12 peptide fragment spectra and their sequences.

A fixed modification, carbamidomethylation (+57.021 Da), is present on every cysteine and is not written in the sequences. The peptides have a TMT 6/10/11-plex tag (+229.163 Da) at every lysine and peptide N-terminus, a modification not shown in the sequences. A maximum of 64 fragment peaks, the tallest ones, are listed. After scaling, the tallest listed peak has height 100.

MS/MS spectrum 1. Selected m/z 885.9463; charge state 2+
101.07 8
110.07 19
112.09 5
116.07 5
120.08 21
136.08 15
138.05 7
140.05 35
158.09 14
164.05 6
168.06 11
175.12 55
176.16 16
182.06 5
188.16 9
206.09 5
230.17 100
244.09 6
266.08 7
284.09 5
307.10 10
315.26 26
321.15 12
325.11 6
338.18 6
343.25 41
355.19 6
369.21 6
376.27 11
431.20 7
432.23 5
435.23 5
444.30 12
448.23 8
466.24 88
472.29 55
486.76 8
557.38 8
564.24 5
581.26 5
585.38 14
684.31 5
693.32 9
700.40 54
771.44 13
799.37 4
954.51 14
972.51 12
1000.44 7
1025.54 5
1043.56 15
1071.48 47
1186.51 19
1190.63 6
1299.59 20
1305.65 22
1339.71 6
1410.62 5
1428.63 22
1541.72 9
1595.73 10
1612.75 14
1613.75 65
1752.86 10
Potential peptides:
* LEIDANSAFDQYR	0.99
Formula: C75[13C]4H120N19[15N]O26; Precursor mass error: -0.4 ppm; Bonds covered: 11 of 12; Measured neutral mass: 1769.878 Da
Ions assigned:
tag ion	230.17
y3	466.24
y1	175.12
b2	472.29
b4	700.40
y9	1071.48
b1	343.25
a1	315.26
y12	1428.63
b10	1305.65
imm. F	120.08
y11	1299.59
y10	1186.51
b8	1043.56
imm. Y	136.08
b3	585.38
y1-NH3	158.09
b7-H2O	954.51
b5	771.44
y2-NH3	321.15
a2	444.30
b7	972.51
imm. Q	101.07
a3	557.38
y3-H2O	448.23
y8	1000.44
y2	338.18
internal DQ	244.09
b9	1190.63
y4	581.26
imm. R-NH3	112.09
b8-H2O	1025.54
y4-NH3	564.24
y12-H2O	1410.62
y6	799.37

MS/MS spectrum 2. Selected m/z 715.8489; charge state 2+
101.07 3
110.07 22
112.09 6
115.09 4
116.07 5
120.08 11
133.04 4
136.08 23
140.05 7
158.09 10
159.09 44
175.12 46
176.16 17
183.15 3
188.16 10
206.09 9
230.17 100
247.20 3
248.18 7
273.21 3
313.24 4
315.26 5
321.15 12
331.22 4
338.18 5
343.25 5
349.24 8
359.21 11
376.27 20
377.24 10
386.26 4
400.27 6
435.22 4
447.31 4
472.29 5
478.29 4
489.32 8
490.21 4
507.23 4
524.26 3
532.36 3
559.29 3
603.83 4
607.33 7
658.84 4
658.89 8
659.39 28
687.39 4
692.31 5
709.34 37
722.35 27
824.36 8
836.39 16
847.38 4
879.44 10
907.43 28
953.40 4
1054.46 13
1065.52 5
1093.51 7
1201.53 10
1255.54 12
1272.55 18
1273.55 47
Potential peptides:
* FTEDNAWYR	0.99
Formula: C63[13C]4H92N15[15N]O19; Precursor mass error: +0.2 ppm; Bonds covered: 8 of 8; Source protein: Tudor domain-containing protein (NEMVEDRAFT_v1g245679, A7SJJ0); Protein positions: 1927-1935; Taxon: Nematostella vectensis; Measured neutral mass: 1429.683 Da
Ions assigned:
tag ion	230.17
y1	175.12
imm. W	159.09
y5	709.34
b6	907.43
b4	722.35
imm. Y	136.08
b5	836.39
y8	1054.46
y2-NH3	321.15
imm. F	120.08
b1	377.24
a6	879.44
y1-NH3	158.09
a1	349.24
y6	824.36
b7	1093.51
b3	607.33
imm. R-NH3	112.09
y5-NH3	692.31
a7	1065.52
y2	338.18
y3-NH3	507.23
b2	478.29
y7	953.40
y3	524.26

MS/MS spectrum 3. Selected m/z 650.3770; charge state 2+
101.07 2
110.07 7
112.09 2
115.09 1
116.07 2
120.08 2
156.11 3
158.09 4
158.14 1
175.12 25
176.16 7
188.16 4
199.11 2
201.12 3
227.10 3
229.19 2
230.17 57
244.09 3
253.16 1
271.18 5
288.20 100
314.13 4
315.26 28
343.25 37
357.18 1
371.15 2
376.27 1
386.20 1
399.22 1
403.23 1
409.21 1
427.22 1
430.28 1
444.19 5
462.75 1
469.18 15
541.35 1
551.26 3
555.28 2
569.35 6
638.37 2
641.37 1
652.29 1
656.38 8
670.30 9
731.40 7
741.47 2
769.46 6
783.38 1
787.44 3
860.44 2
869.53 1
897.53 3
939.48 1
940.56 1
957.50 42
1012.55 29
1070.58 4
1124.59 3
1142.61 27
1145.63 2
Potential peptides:
* LPESLQDIR	0.99
Formula: C54[13C]4H99N14[15N]O18; Precursor mass error: -0.2 ppm; Bonds covered: 8 of 8; Source protein: Vitellogenin (NEMVEDRAFT_v1g205229, A7S177); Protein positions: 1305-1313; Taxon: Nematostella vectensis; Measured neutral mass: 1298.739 Da
Ions assigned:
y2	288.20
tag ion	230.17
y8	957.50
b1	343.25
b7	1012.55
a1	315.26
y1	175.12
internal PESLQD	670.30
b4	656.38
y6	731.40
b3	569.35
b5	769.46
y2-NH3	271.18
y1-NH3	158.09
internal PES	314.13
internal PE	227.10
internal QD	244.09
internal SL	201.12
b6	897.53
a5	741.47
imm. Q	101.07
imm. R-NH3	112.09
y7	860.44
b4-H2O	638.37
internal PESLQ	555.28
internal PE-CO	199.11
y3	403.23
internal PESL	427.22
internal LQD	357.18
a3	541.35
y3-NH3	386.20
y8-H2O	939.48
precursor-H2O^2+	641.37
a6	869.53

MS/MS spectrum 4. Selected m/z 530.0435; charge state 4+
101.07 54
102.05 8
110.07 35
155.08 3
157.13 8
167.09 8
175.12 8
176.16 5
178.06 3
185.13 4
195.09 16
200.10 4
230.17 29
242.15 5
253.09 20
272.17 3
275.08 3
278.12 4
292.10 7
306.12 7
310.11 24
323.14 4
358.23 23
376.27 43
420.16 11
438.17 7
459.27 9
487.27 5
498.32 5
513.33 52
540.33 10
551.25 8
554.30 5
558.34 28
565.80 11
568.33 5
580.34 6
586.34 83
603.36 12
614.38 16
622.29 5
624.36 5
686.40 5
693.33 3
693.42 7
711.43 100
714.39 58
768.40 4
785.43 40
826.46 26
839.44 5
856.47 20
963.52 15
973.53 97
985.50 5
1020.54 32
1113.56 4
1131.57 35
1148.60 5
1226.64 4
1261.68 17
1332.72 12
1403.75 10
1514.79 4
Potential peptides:
* QEVQAALQGHDPTHK	0.99
Formula: C86[13C]8H151N25[15N]2O28; Precursor mass error: +0.8 ppm; Bonds covered: 14 of 14; Measured neutral mass: 2116.145 Da
Ions assigned:
y4	711.43
b3	586.34
b4	714.39
imm. Q	101.07
y2	513.33
y1	376.27
b5	785.43
imm. H	110.07
y8-NH3	1131.57
y7	1020.54
tag ion	230.17
a3	558.34
y5	826.46
internal GHD	310.11
b1	358.23
b6	856.47
internal HD	253.09
y9	1261.68
y3	614.38
internal GH	195.09
y6	963.52
y10	1332.72
y8-H2O^2+	565.80
y11	1403.75
a2	459.27
internal AL-CO	157.13
imm. E	102.05
internal GH-CO	167.09
y4-H2O	693.42
internal QGHD	438.17
a4	686.40
internal LQ	242.15
y8	1148.60
b2	487.27
b6-NH3	839.44
b3-H2O	568.33
internal QA	200.10
internal AL	185.13
b5-NH3	768.40
y12-NH3	1514.79
internal QGH	323.14

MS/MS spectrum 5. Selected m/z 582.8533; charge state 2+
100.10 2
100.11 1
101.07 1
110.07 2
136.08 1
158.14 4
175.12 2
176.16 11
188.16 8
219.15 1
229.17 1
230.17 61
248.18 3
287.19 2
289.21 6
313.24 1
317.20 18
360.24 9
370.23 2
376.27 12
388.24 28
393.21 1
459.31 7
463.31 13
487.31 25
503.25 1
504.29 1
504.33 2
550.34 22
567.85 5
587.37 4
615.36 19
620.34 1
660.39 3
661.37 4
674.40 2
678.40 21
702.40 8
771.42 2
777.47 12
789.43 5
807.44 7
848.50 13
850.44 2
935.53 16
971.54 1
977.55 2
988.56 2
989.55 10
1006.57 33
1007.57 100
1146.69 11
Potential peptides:
* SAVQSSK	0.99
Formula: C44[13C]8H91N11[15N]2O16; Precursor mass error: +0.4 ppm; Bonds covered: 6 of 6; Source protein: TOG domain-containing protein (NEMVEDRAFT_v1g183698, A7RZB8); Protein positions: 1104-1110; Taxon: Nematostella vectensis; Measured neutral mass: 1163.692 Da
Ions assigned:
tag ion	230.17
b2	388.24
b3	487.31
y3	550.34
y4	678.40
b4	615.36
b1	317.20
y2	463.31
y6	848.50
y1	376.27
y5	777.47
a2	360.24
b5	702.40
a3	459.31
a1	289.21
b6	789.43
y4-NH3	661.37
a4	587.37
y4-H2O	660.39
a5	674.40
b6-H2O	771.42
b2-H2O	370.23
imm. Q	101.07

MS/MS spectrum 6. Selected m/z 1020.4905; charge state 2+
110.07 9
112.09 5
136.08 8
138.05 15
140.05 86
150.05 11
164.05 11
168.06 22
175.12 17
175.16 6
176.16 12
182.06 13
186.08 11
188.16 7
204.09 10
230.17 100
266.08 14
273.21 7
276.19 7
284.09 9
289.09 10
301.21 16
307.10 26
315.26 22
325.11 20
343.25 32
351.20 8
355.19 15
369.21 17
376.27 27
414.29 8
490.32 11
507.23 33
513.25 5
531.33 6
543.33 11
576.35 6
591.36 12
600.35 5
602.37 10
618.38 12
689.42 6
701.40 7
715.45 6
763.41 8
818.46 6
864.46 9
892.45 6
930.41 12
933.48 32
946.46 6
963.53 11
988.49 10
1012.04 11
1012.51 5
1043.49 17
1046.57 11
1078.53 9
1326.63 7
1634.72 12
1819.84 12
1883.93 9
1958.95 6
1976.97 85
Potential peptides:
* IFQAEDIPQM(+15.99)DSGMGR	0.98
Formula: C83[13C]4H139N22[15N]O29S2; Precursor mass error: +0.5 ppm; Bonds covered: 9 of 15; Source protein: C2 domain-containing protein (NEMVEDRAFT_v1g98802, A7RZG6); Protein positions: 172-187; Taxon: Nematostella vectensis; Measured neutral mass: 2038.966 Da
Ions assigned:
tag ion	230.17
y5	507.23
b1	343.25
b6	933.48
a1	315.26
y1	175.12
y10-CH4SO	1043.49
y9-CH4SO	930.41
b3	618.38
b7	1046.57
b2	490.32
precursor-CH4SO^2+	988.49
b4	689.42
b5	818.46
imm. R-NH3	112.09

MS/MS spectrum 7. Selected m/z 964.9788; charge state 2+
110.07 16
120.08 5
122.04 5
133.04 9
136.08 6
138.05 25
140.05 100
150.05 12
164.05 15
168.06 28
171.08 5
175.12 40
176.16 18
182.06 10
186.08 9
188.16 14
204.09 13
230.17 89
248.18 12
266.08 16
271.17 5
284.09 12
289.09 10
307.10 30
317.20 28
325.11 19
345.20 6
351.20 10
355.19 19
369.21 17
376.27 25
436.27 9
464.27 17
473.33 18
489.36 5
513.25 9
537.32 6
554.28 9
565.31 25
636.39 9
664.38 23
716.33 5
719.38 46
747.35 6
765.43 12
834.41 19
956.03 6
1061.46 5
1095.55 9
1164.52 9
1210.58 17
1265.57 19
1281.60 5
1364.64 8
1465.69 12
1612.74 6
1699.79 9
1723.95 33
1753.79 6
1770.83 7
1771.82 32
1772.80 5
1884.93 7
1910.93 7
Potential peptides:
* SFTVTNTDDACTVLR	0.99
Formula: C78[13C]4H134N21[15N]O29S; Precursor mass error: -4.2 ppm; Bonds covered: 9 of 14; Source protein: Uncharacterized protein (NEMVEDRAFT_v1g209966, A7SC20); Protein positions: 585-599; Taxon: Nematostella vectensis; Measured neutral mass: 1927.943 Da
Ions assigned:
tag ion	230.17
y6	719.38
y1	175.12
b1	317.20
b3	565.31
b4	664.38
y7	834.41
y11	1265.57
b2	464.27
b9	1210.58
y13	1465.69
b5	765.43
a4	636.39
b8	1095.55
a2	436.27
y10	1164.52
imm. C(cam)	133.04
y12	1364.64
a3	537.32
b10	1281.60
imm. F	120.08
y2-NH3	271.17

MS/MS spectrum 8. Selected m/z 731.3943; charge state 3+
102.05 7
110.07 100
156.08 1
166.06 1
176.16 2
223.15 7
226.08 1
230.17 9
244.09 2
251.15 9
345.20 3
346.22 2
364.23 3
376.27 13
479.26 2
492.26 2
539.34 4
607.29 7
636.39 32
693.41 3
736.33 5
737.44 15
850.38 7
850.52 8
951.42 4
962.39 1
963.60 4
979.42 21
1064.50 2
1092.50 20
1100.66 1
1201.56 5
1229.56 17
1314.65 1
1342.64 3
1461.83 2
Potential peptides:
* DFDENELHLITPYK	0.99
Formula: C95[13C]8H156N20[15N]2O30; Precursor mass error: +2.0 ppm; Bonds covered: 13 of 13; Source protein: VWFA domain-containing protein (NEMVEDRAFT_v1g207953, A7S7E3); Protein positions: 4390-4403; Taxon: Nematostella vectensis; Measured neutral mass: 2191.161 Da
Ions assigned:
imm. H	110.07
y3	636.39
b6	979.42
b7	1092.50
b8	1229.56
y4	737.44
y1	376.27
internal LH	251.15
tag ion	230.17
y5	850.52
b5	850.38
imm. E	102.05
internal LH-CO	223.15
b3	607.29
b4	736.33
a8	1201.56
y2	539.34
y6	963.60
a6	951.42
b9	1342.64
internal LHL	364.23
b1	345.20
a7	1064.50
internal EN	244.09
b2	492.26
y7	1100.66
internal EN-H2O	226.08
a9	1314.65
b6-NH3	962.39

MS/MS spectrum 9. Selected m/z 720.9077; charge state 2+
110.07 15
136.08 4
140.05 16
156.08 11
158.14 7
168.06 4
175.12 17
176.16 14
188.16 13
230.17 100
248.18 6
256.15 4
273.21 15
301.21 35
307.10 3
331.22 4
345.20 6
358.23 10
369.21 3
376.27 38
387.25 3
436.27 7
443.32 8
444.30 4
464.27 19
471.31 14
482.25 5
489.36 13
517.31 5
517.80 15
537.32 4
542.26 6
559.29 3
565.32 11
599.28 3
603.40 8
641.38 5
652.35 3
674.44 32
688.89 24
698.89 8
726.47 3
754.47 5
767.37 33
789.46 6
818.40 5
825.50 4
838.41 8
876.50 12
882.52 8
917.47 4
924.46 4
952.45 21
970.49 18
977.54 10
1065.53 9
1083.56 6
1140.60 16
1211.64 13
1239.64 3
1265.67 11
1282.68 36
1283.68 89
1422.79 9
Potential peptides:
* AYTSDANLK	0.99
Formula: C58[13C]8H107N13[15N]2O20; Precursor mass error: -1.2 ppm; Bonds covered: 8 of 8; Source protein: C2H2-type domain-containing protein (NEMVEDRAFT_v1g33613, A7RTU9); Protein positions: 89-97; Taxon: Nematostella vectensis; Measured neutral mass: 1439.801 Da
Ions assigned:
tag ion	230.17
y1	376.27
b1	301.21
b5	767.37
y4	674.44
b7	952.45
b2	464.27
y8	1140.60
a1	273.21
y2	489.36
y6	876.50
b3	565.32
y7	977.54
b8	1065.53
b6	838.41
y3	603.40
a2	436.27
y5	789.46
a7	924.46
a3	537.32
imm. Y	136.08
b4	652.35

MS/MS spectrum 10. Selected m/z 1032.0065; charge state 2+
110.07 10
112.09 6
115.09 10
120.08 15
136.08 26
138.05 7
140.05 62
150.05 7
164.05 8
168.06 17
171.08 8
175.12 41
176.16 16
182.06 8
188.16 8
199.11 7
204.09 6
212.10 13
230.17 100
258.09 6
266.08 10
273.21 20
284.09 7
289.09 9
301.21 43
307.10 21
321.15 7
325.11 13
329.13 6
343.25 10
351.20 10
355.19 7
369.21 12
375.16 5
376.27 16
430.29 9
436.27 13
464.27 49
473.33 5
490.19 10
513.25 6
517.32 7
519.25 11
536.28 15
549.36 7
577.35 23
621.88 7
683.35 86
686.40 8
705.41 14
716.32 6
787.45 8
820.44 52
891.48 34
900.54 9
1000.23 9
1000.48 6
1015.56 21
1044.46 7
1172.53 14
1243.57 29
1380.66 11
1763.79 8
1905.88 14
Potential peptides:
* AYLQDAPNYDFPTYR	0.99
Formula: C93[13C]4H136N21[15N]O28; Precursor mass error: -0.7 ppm; Bonds covered: 9 of 14; Source protein: Uncharacterized protein (NEMVEDRAFT_v1g244077, A7SB57); Protein positions: 41-55; Taxon: Nematostella vectensis; Measured neutral mass: 2061.998 Da
Ions assigned:
tag ion	230.17
y5	683.35
b5	820.44
b2	464.27
b1	301.21
y1	175.12
b6	891.48
y10	1243.57
imm. Y	136.08
b3	577.35
a1	273.21
imm. F	120.08
y4	536.28
y9	1172.53
b4	705.41
internal PN	212.10
a2	436.27
y4-NH3	519.25
b10	1380.66
internal PNYD	490.19
y2-NH3	321.15
internal PT	199.11
a3	549.36
imm. R-NH3	112.09
internal PNY	375.16

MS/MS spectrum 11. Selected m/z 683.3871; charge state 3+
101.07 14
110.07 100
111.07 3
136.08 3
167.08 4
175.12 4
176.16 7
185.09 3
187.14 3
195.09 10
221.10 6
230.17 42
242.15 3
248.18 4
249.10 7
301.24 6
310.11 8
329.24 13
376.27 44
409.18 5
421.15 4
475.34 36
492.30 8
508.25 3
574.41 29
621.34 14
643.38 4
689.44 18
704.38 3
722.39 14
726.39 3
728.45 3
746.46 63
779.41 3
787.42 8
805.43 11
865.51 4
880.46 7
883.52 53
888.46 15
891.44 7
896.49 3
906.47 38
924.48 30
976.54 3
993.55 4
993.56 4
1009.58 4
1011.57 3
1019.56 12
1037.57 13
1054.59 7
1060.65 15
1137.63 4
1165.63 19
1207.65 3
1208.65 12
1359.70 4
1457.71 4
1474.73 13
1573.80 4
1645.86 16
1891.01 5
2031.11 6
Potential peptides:
* VYETTTLQHGDVVK	0.99
Formula: C86[13C]8H152N20[15N]2O28; Precursor mass error: +1.9 ppm; Bonds covered: 12 of 13; Source protein: Afadin (NEMVEDRAFT_v1g174672, A7SV26); Protein positions: 453-466; Taxon: Nematostella vectensis; Measured neutral mass: 2047.139 Da
Ions assigned:
imm. H	110.07
y5	746.46
y6	883.52
y1	376.27
tag ion	230.17
b6-H2O	906.47
y2	475.34
b6	924.48
y3	574.41
b8	1165.63
y4	689.44
b3	621.34
b4	722.39
imm. Q	101.07
b1	329.24
b7	1037.57
b11	1474.73
b7-H2O	1019.56
b5-H2O	805.43
internal HG	195.09
internal HGD	310.11
b2	492.30
a1	301.24
internal HGDV	409.18
y7-H2O	993.56
a7	1009.58
b10	1359.70
a8	1137.63
y6-H2O	865.51
b12	1573.80
b11-NH3	1457.71
imm. H isotope	111.07
a6	896.49
b4-H2O	704.38
y7	1011.57
imm. Y	136.08
internal LQ	242.15
y5-H2O	728.45

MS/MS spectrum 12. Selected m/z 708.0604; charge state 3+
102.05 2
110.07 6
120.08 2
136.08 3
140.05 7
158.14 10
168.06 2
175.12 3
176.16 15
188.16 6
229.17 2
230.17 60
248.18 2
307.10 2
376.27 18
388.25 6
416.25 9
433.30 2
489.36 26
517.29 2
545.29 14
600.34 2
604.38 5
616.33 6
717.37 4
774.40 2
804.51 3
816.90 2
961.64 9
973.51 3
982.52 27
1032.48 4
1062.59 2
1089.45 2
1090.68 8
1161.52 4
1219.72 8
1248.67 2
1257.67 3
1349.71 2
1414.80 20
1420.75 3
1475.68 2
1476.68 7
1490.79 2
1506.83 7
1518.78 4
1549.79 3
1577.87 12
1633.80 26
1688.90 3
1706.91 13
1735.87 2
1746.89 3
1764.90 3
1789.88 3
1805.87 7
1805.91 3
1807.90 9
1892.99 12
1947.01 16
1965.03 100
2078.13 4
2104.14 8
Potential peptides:
* WEATGEEEKDIK	0.99
Formula: C86[13C]12H155N18[15N]3O30; Precursor mass error: +1.5 ppm; Bonds covered: 11 of 11; Source protein: USP domain-containing protein (NEMVEDRAFT_v1g223349, A7T7F6); Protein positions: 1-12; Taxon: Nematostella vectensis; Measured neutral mass: 2121.159 Da
Ions assigned:
tag ion	230.17
b10	1633.80
y2	489.36
y1	376.27
b2	545.29
y11	1706.91
y10	1577.87
y4	961.64
b1	416.25
y6	1219.72
y5	1090.68
y9	1506.83
a1	388.25
b3	616.33
y3	604.38
b9	1518.78
b4	717.37
b7	1032.48
b8	1161.52
b11	1746.89
y11-H2O	1688.90
b5	774.40
imm. E	102.05
a2	517.29
a9	1490.79

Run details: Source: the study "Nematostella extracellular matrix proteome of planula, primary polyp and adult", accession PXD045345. In terms of species, the sample is from Nematostella vectensis. The proteins had been digested by trypsin. The mass spectrometer used for acquisition was Q Exactive.